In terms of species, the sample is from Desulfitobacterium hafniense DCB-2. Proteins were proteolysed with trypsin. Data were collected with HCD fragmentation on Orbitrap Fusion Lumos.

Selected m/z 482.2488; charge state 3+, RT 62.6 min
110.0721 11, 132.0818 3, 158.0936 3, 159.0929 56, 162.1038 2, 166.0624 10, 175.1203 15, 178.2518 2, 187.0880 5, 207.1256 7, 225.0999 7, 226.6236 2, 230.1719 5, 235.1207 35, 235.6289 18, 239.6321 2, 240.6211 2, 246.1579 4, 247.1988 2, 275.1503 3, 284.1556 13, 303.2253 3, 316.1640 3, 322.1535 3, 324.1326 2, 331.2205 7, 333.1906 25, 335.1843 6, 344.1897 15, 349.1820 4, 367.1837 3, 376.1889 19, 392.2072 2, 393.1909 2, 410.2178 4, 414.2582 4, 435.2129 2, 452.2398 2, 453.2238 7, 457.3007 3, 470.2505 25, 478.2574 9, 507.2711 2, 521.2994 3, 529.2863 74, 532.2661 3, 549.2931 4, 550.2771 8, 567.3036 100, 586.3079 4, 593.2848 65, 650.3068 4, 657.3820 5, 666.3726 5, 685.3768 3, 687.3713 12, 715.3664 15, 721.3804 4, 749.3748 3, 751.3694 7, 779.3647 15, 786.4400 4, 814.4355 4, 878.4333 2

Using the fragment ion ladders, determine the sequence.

At charge 3+, a precursor m/z of 482.2488 gives a neutral mass of 1443.725 Da.

y ladder as read from the C-terminus, with water plus a proton (19.018) as the base:
y1 175.1203: +156.1025 = R
y2 246.1579: +71.0376 = A
y3 333.1906: +87.0327 = S
y4 470.2505: +137.0599 = H
y5 567.3036: +97.0531 = P
y6 666.3726: +99.0690 = V
The gap from the last y ion to the whole peptide (MH+) is 778.36, which corresponds to an unread stretch

b series, read from the N-terminus, beginning at a proton (1.007):
b1 331.2205: +330.2132 = T with the terminal +229.16
b2 478.2574: +147.0369 = M(+15.99)
b3 593.2848: +115.0274 = D
b4 779.3647: +186.0799 = W
b5 878.4333: +99.0686 = V

Record: peptide (+229.16)-TM(+15.99)DWVPHSAR, matched; mass 1443.713 Da, calculated.

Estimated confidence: 99%
Ions assigned: 567.30: y5, 529.29: b3-CH4SO, 593.28: b3, 159.09: imm. W, 235.12: internal-PH, 470.25: y4, 333.19: y3, 235.63: y4++, 715.37: b4-CH4SO, 779.36: b4, 175.12: y1, 284.16: y5++, 110.07: imm. H, 478.26: b2, 550.28: y5-NH3, 331.22: b1, 207.13: internal-PH-CO, 453.22: y4-NH3, 225.10: internal-HS, 751.37: a4, 230.17: intact tag, 666.37: y6, 246.16: y2, 814.44: b5-CH4SO, 414.26: b2-CH4SO, 549.29: y5-H2O, 158.09: y1-NH3, 316.16: y3-NH3, 303.23: a1, 275.15: y5-H2O++, 322.15: internal-PHS, 226.62: y4-H2O++, 393.19: internal-PHSA, 452.24: y4-H2O, 878.43: b5